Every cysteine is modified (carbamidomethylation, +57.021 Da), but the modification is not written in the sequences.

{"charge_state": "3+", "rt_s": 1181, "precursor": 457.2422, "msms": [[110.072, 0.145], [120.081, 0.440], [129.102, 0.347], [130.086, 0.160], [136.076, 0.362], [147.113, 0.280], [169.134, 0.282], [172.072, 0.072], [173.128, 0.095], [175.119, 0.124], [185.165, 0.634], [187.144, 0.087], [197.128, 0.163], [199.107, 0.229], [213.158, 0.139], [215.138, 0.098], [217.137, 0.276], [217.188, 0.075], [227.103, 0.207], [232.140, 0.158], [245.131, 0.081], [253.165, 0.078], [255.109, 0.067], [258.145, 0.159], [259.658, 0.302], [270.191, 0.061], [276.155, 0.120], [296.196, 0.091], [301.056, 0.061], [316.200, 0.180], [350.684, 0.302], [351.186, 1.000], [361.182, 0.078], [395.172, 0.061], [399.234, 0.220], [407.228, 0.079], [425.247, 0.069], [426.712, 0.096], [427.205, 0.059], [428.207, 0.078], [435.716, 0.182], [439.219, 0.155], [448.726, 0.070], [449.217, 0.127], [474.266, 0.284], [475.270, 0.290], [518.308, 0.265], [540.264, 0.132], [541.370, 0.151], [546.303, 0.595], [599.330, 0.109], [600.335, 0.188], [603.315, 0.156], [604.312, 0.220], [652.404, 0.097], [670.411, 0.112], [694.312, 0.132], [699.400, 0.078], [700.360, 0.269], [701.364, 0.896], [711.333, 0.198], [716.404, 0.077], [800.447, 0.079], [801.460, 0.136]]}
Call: LREFLGNTYEK (99%)
Molecular formula: C62H96N16O19
Error: +0.7 ppm
Matched intensity: 30%
Backbone bonds with an ion: 9 of 10
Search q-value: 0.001
From protein: Protein YOP1 (H312_00978, A0A059F3U4)
Location: 112-122
Taxon: Anncaliia algerae
Ion assignments:
| m/z | ion |
|---|---|
| 120.08 | F immonium |
| 129.10 | y1-H2O |
| 130.09 | y1-NH3 |
| 136.08 | Y immonium |
| 147.11 | y1 |
| 253.17 | b2-NH3 |
| 258.15 | y2-H2O |
| 270.19 | b2 |
| 276.16 | y2 |
| 399.23 | b3 |
| 439.22 | y3 |
| 518.31 | a4 |
| 540.26 | y4 |
| 546.30 | b4 |
| 694.31 | y6-NH3 |
| 711.33 | y6 |
| 716.40 | b6 |

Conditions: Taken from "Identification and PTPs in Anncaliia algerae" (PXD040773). Species: Anncaliia algerae. Conditions of this sample: material: purified polar tubes from germinated spores; extract: 2.5% SDS extract. Proteins were proteolysed with trypsin. These are HCD spectra acquired on Q Exactive HF.